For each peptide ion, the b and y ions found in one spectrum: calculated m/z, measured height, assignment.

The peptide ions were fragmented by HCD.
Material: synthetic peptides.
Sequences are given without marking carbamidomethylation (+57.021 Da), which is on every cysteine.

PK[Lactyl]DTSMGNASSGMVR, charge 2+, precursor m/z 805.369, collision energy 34
(175.119;20) "y1"
(274.187;3) "y2"
(298.176;44) "b2"
(413.203;43) "b3"
(462.249;6) "y4"
(514.251;10) "b4"
(549.281;10) "y5"
(601.283;7) "b5"
(636.313;19) "y6"
(707.350;12) "y7"
(821.393;13) "y8"
(878.415;57) "y9"
(903.388;4) "b8"
(1009.455;45) "y10"
(1096.487;46) "y11"
(1197.535;56) "y12"
(1312.562;100) "y13"
(1512.678;23) "y14"

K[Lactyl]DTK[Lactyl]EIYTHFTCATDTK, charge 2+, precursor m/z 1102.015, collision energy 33
(147.113;61) "y1"
(248.160;100) "y2"
(316.150;53) "b2"
(417.198;46) "b3"
(464.235;41) "y4"
(746.357;47) "b5"
(754.867;24) "b11^2"

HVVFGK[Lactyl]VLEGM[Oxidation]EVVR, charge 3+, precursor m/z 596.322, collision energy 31
(175.119;33) "y1"
(237.135;47) "b2"
(274.187;32) "y2"
(336.203;34) "b3"
(353.681;2) "y6^2"
(370.708;39) "b6^2"
(373.256;21) "y3"
(418.203;3) "y7^2"
(420.242;6) "b7^2"
(474.745;12) "y8^2"
(476.784;2) "b8^2"
(483.271;22) "b4"
(502.298;21) "y4"
(540.293;26) "b5"
(541.306;6) "b9^2"
(569.816;4) "b10^2"
(649.334;4) "y5"
(706.355;98) "y6"
(740.409;100) "b6"
(757.390;1) "b13^2"
(835.398;74) "y7"
(839.477;81) "b7"
(948.482;47) "y8"
(952.561;12) "b8"
(1047.550;15) "y9"
(1081.604;1) "b9"
(1138.625;1) "b10"
(1285.661;1) "b11"

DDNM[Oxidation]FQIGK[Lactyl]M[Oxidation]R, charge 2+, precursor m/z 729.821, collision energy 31
(175.119;69) "y1"
(231.061;9) "b2"
(322.154;19) "y2"
(345.104;38) "b3"
(484.255;2) "y7^2"
(492.139;55) "b4"
(522.270;16) "y3"
(557.773;4) "y8^2"
(579.292;100) "y4"
(639.208;9) "b5"
(692.376;71) "y5"
(767.266;3) "b6"
(820.435;39) "y6"
(967.503;36) "y7"